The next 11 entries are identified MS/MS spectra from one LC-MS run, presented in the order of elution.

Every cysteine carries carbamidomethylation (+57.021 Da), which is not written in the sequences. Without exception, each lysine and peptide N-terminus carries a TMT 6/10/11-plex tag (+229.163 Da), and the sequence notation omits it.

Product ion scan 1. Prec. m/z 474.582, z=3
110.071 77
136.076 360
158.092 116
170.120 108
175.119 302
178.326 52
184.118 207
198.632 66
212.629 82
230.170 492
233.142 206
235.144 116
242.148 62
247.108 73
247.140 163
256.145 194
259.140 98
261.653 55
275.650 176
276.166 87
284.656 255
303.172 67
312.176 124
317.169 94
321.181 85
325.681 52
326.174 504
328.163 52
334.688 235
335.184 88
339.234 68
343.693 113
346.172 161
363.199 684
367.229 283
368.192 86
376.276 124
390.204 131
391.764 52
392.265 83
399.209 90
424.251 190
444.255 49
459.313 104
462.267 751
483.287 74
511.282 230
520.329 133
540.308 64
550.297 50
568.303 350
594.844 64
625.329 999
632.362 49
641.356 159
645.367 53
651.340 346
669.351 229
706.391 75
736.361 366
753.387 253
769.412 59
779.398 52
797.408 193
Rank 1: HGSGTQYVSTR [secure, 99%]
Molecular formula: C57[13C]4H97N18[15N]O20 | Theoretical neutral mass: 1420.7262 Da
Assigned peaks: 110.07: imm(H), 136.08: imm(Y), 158.09: y(1)-NH3, 175.12: y(1), 184.12: b(1)^2, 212.63: b(2)^2, 230.17: cleaved tag, 247.14: b(3)-H2O^2, 256.15: b(3)^2, 259.14: y(2)-NH3, 275.65: b(4)-H2O^2, 276.17: y(2), 284.66: b(4)^2, 326.17: b(5)-H2O^2, 339.23: a(1), 346.17: y(3)-NH3, 363.20: y(3), 367.23: b(1), 368.19: y(6)-H2O^2, 390.20: b(6)-H2O^2, 399.21: b(6)^2, 424.25: b(2), 444.26: y(4)-H2O, 462.27: y(4), 483.29: a(3), 511.28: b(3), 540.31: a(4), 550.30: b(4)-H2O, 568.30: b(4), 625.33: y(5), 641.36: a(5), 651.34: b(5)-H2O, 669.35: b(5), 736.36: y(6)-NH3, 753.39: y(6), 769.41: a(6), 779.40: b(6)-H2O, 797.41: b(6)

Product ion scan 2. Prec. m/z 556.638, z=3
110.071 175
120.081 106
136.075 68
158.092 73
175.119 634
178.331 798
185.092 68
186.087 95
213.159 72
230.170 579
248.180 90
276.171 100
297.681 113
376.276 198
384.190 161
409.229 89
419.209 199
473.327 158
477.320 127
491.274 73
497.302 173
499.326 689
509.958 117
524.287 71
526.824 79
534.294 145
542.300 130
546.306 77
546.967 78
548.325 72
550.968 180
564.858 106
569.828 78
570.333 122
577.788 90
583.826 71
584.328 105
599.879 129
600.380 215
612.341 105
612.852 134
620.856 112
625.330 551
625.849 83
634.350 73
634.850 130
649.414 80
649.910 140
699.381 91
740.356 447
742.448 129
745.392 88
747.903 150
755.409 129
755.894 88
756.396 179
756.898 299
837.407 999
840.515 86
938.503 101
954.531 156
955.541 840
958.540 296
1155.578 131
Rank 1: QRPPSGAGSVTPER [probable, 90%]
Molecular formula: C67[13C]4H119N22[15N]O23 | Theoretical neutral mass: 1666.8954 Da
Assigned peaks: 158.09: y(1)-NH3, 175.12: y(1), 230.17: cleaved tag, 297.68: b(3)-NH3^2, 384.19: y(3)-NH3, 497.30: b(2)-NH3, 534.29: b(9)^2, 550.97: precursor-NH3^3, 577.79: y(12)^2, 583.83: b(10)^2, 634.35: b(11)^2, 745.39: y(7)

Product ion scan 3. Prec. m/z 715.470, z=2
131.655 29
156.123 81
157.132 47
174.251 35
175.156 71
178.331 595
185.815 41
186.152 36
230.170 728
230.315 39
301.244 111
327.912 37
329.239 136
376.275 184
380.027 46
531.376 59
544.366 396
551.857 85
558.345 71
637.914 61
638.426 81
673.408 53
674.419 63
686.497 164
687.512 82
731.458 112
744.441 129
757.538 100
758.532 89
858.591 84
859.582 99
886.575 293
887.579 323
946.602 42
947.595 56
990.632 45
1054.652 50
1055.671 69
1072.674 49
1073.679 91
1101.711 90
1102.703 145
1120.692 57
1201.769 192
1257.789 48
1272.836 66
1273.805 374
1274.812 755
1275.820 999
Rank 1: VKAEPAK [secure, 99%]
Molecular formula: C57[13C]12H119N12[15N]3O16 | Theoretical neutral mass: 1428.9273 Da
Assigned peaks: 230.17: cleaved tag, 301.24: a(1), 329.24: b(1), 376.28: y(1), 544.37: y(3), 558.35: int(KAE), 673.41: y(4), 686.50: b(2), 744.44: y(5), 757.54: b(3), 886.58: b(4), 887.58: b(4) isotope, 1101.71: y(6)

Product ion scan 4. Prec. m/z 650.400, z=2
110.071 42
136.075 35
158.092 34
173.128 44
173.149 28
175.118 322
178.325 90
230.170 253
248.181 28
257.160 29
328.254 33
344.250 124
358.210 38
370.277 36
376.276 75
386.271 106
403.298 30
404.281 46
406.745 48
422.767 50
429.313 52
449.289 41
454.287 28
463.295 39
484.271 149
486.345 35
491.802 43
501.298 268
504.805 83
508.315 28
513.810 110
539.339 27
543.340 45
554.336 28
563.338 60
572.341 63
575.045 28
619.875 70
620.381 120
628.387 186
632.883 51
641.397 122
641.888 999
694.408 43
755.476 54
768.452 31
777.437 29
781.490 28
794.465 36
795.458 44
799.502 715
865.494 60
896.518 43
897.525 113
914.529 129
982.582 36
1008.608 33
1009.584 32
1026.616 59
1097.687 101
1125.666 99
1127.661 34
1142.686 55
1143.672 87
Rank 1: RDPLTITVR [secure, 99%]
Molecular formula: C54[13C]4H103N16[15N]O16 | Theoretical neutral mass: 1298.7873 Da
Assigned peaks: 158.09: y(1)-NH3, 175.12: y(1), 230.17: cleaved tag, 257.16: y(2)-NH3, 358.21: y(3)-NH3, 386.27: b(1), 406.75: b(5)^2, 484.27: b(2)-NH3, 501.30: b(2), 504.81: b(7)-H2O^2, 513.81: b(7)^2, 554.34: b(8)-H2O^2, 572.34: y(5)-NH3, 641.40: precursor-H2O^2, 641.89: precursor-NH3^2, 694.41: b(4)-NH3, 781.49: y(7)-H2O, 794.47: b(5)-H2O, 795.46: b(5)-NH3, 799.50: y(7), 896.52: y(8)-H2O, 914.53: y(8), 1008.61: b(7)-H2O, 1009.58: b(7)-NH3, 1026.62: b(7)

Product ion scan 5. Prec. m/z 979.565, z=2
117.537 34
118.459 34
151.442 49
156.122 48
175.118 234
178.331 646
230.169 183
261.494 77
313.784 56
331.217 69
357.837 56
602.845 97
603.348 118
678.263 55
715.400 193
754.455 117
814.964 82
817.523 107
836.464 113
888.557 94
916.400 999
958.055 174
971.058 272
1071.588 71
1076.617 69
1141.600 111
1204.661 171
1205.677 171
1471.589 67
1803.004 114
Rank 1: TKEAGMQPQLQIR [secure, 99%]
Molecular formula: C79[13C]8H150N22[15N]2O24S | Theoretical neutral mass: 1957.1185 Da
Assigned peaks: 175.12: y(1), 230.17: cleaved tag, 331.22: b(1), 602.85: b(7)^2, 603.35: b(7)^2 isotope, 715.40: b(9)^2, 754.46: y(6), 817.52: b(3), 888.56: b(4), 971.06: precursor-NH3^2, 1076.62: b(6), 1141.60: y(10), 1204.66: b(7)

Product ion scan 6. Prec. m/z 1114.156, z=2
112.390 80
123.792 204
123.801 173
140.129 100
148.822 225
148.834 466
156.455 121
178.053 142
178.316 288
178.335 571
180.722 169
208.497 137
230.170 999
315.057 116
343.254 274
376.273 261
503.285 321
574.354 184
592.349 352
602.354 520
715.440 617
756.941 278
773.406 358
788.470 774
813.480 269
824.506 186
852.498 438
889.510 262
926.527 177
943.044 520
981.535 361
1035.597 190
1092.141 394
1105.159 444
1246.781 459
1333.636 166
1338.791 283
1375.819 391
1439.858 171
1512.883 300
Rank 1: LCVLHEKTPVSEK [secure, 99%]
Molecular formula: C91[13C]12H174N21[15N]3O27S | Theoretical neutral mass: 2226.3015 Da
Assigned peaks: 230.17: cleaved tag, 343.25: b(1), 376.27: y(1), 503.29: b(2), 574.35: a(3), 592.35: y(3), 602.35: b(3), 715.44: b(4), 756.94: y(9)^2, 788.47: y(5), 813.48: y(10)^2, 824.51: a(5), 852.50: b(5), 889.51: y(6), 926.53: b(12)^2, 943.04: y(12)^2, 981.54: b(6), 1105.16: precursor-H2O^2, 1246.78: y(7), 1338.79: b(7), 1375.82: y(8), 1439.86: b(8), 1512.88: y(9)

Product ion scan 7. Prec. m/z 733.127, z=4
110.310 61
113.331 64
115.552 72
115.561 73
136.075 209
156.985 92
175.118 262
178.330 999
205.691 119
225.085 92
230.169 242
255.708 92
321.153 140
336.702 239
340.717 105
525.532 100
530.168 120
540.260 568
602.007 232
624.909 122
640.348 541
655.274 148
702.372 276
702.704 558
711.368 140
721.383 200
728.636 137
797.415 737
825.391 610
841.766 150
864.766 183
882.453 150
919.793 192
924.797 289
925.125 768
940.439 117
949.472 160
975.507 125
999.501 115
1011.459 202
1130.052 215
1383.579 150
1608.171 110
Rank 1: GTGARPYTGKVGAEDADGIDMAYR [probable, 90%]
Molecular formula: C120[13C]8H203N33[15N]2O41S | Theoretical neutral mass: 2928.4806 Da
Assigned peaks: 136.08: imm(Y), 175.12: y(1), 230.17: cleaved tag, 321.15: y(2)-NH3, 336.70: b(5)^2, 540.26: y(4), 602.01: b(14)^3, 640.35: b(15)^3, 655.27: y(5), 702.37: b(17)^3, 702.70: b(17)^3 isotope, 721.38: b(18)^3, 728.64: precursor-H2O^4, 797.42: b(20)^3, 825.39: y(7), 864.77: b(22)^3, 940.44: y(16)-NH3^2, 999.50: y(17)^2, 1011.46: y(9), 1383.58: y(13)

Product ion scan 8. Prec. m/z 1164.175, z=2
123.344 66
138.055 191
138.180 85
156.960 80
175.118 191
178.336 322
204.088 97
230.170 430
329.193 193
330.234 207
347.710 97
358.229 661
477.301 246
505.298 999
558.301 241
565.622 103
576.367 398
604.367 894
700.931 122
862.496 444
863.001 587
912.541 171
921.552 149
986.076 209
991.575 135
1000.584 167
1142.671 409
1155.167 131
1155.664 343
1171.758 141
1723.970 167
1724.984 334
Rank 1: QFVPIKVEQIEAGTPGR [probable, 90%]
Molecular formula: C100[13C]8H177N25[15N]2O29 | Theoretical neutral mass: 2326.3415 Da
Assigned peaks: 175.12: y(1), 230.17: cleaved tag, 329.19: y(3), 330.23: a(1), 358.23: b(1), 477.30: a(2), 505.30: b(2), 558.30: y(6), 576.37: a(3), 604.37: b(3), 862.50: y(14)^2, 863.00: y(14)^2 isotope, 912.54: b(12)-NH3^2, 991.58: b(14)-NH3^2, 1155.17: precursor-H2O^2, 1155.66: precursor-NH3^2, 1171.76: b(6), 1723.97: y(14), 1724.98: y(14) isotope

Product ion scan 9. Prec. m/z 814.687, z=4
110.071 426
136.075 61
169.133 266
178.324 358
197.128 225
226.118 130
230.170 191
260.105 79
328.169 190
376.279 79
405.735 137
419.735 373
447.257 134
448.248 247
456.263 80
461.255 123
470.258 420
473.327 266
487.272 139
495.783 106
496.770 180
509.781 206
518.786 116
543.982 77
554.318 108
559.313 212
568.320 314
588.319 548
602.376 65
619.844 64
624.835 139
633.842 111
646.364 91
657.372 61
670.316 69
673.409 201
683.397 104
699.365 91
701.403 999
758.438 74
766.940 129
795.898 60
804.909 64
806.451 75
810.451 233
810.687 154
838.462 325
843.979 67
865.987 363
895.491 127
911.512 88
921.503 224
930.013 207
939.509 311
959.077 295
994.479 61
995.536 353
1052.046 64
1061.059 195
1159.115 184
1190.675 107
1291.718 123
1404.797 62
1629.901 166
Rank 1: EQTLHTPVMMQTPQLTSTIMREPK [secure, 99%]
Molecular formula: C135[13C]8H241N35[15N]2O42S3 | Theoretical neutral mass: 3254.7231 Da
Assigned peaks: 110.07: imm(H), 169.13: int(PV-CO), 197.13: int(PV), 226.12: int(PQ), 230.17: cleaved tag, 260.11: int(MQ), 328.17: int(PVM), 376.28: y(1), 419.74: b(5)^2, 461.26: b(6)-H2O^2, 470.26: b(6)^2, 473.33: y(2), 487.27: b(2), 509.78: b(7)-H2O^2, 518.79: b(7)^2, 543.98: y(12)^3, 559.31: b(8)-H2O^2, 568.32: b(8)^2, 588.32: b(3), 602.38: y(3), 624.84: b(9)-H2O^2, 633.84: b(9)^2, 646.36: y(9)^2, 673.41: a(4), 683.40: b(4)-H2O, 699.37: b(10)^2, 701.40: b(4), 766.94: y(11)^2, 804.91: b(12)-H2O^2, 806.45: y(12)-H2O^2, 838.46: b(5), 865.99: y(13)^2, 911.51: a(6), 921.50: b(6)-H2O, 930.01: y(14)^2, 939.51: b(6), 995.54: y(15)^2, 1052.05: y(16)-H2O^2, 1061.06: y(16)^2, 1159.12: y(18)^2, 1190.68: y(8), 1291.72: y(9), 1404.80: y(10), 1629.90: y(12)

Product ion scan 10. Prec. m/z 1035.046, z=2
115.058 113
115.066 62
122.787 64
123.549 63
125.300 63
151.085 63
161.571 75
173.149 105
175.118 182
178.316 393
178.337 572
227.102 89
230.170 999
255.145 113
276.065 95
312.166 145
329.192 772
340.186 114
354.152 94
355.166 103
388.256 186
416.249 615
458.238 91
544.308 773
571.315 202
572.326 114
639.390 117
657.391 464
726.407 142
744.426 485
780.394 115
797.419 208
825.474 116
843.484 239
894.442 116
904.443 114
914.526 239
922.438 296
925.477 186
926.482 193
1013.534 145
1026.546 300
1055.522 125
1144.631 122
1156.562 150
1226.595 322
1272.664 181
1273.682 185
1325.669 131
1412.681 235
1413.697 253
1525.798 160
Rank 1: WQLSVATEQPELEGPR [secure, 99%]
Molecular formula: C89[13C]4H146N23[15N]O29 | Theoretical neutral mass: 2068.0792 Da
Assigned peaks: 175.12: y(1), 227.10: int(PE), 230.17: cleaved tag, 255.15: y(2)-NH3, 312.17: y(3)-NH3, 329.19: y(3), 340.19: int(PEL), 388.26: a(1), 416.25: b(1), 458.24: y(4), 544.31: b(2), 571.32: y(5), 639.39: b(3)-H2O, 657.39: b(3), 726.41: b(4)-H2O, 744.43: b(4), 780.39: y(7)-NH3, 797.42: y(7), 825.47: b(5)-H2O, 843.48: b(5), 914.53: b(6), 925.48: y(8), 926.48: y(8) isotope, 1026.55: precursor-NH3^2, 1144.63: b(8), 1226.60: y(11), 1272.66: b(9), 1325.67: y(12), 1412.68: y(13), 1525.80: y(14)

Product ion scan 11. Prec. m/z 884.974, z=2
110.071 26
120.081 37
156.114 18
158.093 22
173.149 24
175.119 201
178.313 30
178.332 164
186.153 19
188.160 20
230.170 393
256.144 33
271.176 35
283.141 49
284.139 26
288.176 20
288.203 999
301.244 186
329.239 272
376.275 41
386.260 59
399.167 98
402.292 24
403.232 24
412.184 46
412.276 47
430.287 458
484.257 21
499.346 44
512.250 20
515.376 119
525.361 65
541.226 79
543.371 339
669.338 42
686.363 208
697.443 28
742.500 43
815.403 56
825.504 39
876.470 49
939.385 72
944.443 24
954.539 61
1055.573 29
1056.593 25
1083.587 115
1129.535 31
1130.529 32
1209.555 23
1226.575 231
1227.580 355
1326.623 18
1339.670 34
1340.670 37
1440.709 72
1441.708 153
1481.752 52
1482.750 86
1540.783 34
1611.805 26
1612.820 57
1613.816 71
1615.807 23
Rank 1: VTLPGQEEPWDIR [secure, 99%]
Molecular formula: C77[13C]4H126N19[15N]O24 | Theoretical neutral mass: 1767.9358 Da
Assigned peaks: 158.09: y(1)-NH3, 175.12: y(1), 230.17: cleaved tag, 256.14: int(PW-CO), 271.18: y(2)-NH3, 283.14: int(PGQ), 284.14: int(PW), 288.20: y(2), 301.24: a(1), 329.24: b(1), 399.17: int(PWD), 402.29: a(2), 403.23: y(3), 412.18: int(PGQE), 412.28: b(2)-H2O, 430.29: b(2), 512.25: int(PWDI), 515.38: a(3), 525.36: b(3)-H2O, 541.23: int(PGQEE), 543.37: b(3), 669.34: y(5)-NH3, 686.36: y(5), 697.44: b(5), 815.40: y(6), 825.50: b(6), 876.47: precursor-NH3^2, 944.44: y(7), 954.54: b(7), 1083.59: b(8), 1129.54: y(9), 1130.53: y(9) isotope, 1209.56: y(10)-NH3, 1226.58: y(10), 1339.67: y(11), 1340.67: y(11) isotope, 1440.71: y(12), 1481.75: b(11), 1482.75: b(11) isotope

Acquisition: Taxonomy: Homo sapiens. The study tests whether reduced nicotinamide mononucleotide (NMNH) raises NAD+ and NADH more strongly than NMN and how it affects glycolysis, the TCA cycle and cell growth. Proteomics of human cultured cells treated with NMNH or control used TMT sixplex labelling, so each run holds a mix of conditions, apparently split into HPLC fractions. Digestion was done with trypsin. Instrument used: Orbitrap Fusion Lumos. Fragmentation used: HCD.